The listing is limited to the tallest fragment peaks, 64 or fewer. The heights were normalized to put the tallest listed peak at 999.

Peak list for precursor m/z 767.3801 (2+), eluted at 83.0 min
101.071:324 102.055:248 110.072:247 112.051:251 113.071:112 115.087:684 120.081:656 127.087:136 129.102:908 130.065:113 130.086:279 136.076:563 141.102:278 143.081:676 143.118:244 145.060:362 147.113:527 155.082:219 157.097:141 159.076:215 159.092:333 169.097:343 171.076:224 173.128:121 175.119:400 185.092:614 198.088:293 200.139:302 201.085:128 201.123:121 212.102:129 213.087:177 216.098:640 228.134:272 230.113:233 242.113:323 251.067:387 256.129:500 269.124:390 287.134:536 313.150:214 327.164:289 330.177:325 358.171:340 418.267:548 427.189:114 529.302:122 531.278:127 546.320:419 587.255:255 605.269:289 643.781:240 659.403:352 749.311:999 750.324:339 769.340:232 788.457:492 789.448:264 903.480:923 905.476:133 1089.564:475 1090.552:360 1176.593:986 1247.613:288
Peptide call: AASGASWDELQGTLK
Assignment confidence: 0.99
Alternatives: nothing close
Modified residues: none
Intensity explained: 51%
Backbone bonds with an ion: 11 of 14
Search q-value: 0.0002
Protein's organism: Chlorella vulgaris
Measured neutral mass: 1532.746 Da
Residues the ladder does not order: G12-L14
What each peak is: y1 147.113, y4 418.267, y5 546.320, y6 659.403, y7 788.457, y8 903.480, y9 1089.564, y10 1176.593, y11 1247.613, b2 143.081, b3 230.113, b4 287.134, b5 358.171, y1-H2O 129.102, y1-NH3 130.086, y5-NH3 529.302, b3-H2O 212.102, b4-H2O 269.124, b6-H2O 427.189, a2 115.087, a5 330.177, int ASG-H2O 198.088, int ASG 216.098, imm Q 101.071, imm E 102.055, imm W 159.092

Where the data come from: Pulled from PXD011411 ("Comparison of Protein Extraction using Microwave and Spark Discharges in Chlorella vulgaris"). The material is from Chlorella vulgaris. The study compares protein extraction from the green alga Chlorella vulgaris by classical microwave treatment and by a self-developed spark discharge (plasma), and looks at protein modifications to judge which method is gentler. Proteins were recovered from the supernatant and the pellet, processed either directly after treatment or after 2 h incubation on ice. Recorded for this sample: material: whole cells; treatment: spark discharge; extract: pellet; time: directly processed. The peptides result from digestion with trypsin. The peptide ions were fragmented by HCD; the mass spectrometer was Q Exactive.